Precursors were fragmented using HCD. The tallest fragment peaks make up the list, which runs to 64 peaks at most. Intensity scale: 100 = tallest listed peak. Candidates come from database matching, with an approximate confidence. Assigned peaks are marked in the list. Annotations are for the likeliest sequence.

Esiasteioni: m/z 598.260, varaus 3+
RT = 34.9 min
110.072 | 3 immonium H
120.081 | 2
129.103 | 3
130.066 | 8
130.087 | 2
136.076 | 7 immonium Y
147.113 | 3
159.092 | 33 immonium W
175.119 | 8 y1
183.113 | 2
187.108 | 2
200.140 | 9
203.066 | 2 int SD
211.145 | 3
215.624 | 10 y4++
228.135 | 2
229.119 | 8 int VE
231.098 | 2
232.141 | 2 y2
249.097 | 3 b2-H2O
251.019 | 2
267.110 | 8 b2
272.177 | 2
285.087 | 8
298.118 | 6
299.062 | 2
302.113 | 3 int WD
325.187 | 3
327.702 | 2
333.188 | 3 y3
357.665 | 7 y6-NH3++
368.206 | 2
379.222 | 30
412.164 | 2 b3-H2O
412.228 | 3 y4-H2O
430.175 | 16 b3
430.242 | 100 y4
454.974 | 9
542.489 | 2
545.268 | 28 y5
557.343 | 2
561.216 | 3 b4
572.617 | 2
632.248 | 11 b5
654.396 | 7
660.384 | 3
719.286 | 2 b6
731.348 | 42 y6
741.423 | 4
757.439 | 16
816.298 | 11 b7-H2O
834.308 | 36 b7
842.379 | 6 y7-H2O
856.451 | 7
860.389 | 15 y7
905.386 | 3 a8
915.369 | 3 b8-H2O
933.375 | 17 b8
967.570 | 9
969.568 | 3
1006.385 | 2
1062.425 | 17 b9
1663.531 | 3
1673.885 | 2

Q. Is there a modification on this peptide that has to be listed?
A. No modifications to list.

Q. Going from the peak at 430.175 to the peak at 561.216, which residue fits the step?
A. The separation is 131.041, consistent with methionine (M) at residue mass 131.040.

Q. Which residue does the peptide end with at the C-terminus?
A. R, that is, arginine.

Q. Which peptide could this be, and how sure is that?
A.
- EHYMASDVEWDPTGR: 99%

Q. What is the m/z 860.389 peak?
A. It is y7 at m/z 860.389: the last 7 residues (EWDPTGR), charge 1+.